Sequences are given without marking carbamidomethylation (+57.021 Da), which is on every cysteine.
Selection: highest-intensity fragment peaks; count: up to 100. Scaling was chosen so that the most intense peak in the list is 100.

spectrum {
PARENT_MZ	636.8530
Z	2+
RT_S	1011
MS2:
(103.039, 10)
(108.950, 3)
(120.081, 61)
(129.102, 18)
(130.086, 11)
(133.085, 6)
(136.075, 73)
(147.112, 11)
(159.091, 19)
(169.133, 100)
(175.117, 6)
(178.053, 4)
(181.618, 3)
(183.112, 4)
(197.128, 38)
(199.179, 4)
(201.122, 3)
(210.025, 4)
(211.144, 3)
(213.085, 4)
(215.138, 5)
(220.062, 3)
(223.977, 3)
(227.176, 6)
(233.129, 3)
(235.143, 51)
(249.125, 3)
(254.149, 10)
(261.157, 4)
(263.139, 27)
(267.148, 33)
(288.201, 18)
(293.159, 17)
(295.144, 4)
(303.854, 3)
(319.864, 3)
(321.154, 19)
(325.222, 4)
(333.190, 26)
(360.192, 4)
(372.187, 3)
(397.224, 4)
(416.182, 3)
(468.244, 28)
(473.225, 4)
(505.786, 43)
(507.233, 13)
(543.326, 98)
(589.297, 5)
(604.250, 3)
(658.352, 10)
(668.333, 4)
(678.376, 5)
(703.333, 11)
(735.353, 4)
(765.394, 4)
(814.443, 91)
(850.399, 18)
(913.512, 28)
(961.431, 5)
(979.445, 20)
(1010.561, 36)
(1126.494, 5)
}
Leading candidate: VYPVGVDPLWK (secure)
Modifications: none; Chemical formula: C63H93N13O15; Precursor mass error: +0.0 ppm; Explained intensity: 68%; Bonds covered: 7 of 10
Matched peaks: y1-H2O 129.10, y1-NH3 130.09, imm. Y 136.08, y1 147.11, imm. W 159.09, internal PV-CO 169.13, internal PV 197.13, internal PL 211.14, internal DP 213.09, a2 235.14, internal PVG 254.15, b2 263.14, y2 333.19, b3 360.19, internal PLW 397.22, internal PVGVD 468.24, y9(2+) 505.79, y4 543.33, y5 658.35, y7 814.44, y8 913.51, y9 1010.56

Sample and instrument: The study covers Dictyostelium discoideum and Salmonella enterica subsp. enterica serovar Typhimurium str. 14028S. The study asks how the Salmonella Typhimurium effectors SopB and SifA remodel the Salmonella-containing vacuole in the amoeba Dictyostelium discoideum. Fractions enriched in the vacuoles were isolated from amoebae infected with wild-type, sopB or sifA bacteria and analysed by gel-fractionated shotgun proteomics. Proteolytic enzyme: trypsin. How were the spectra acquired? On Q Exactive, using HCD.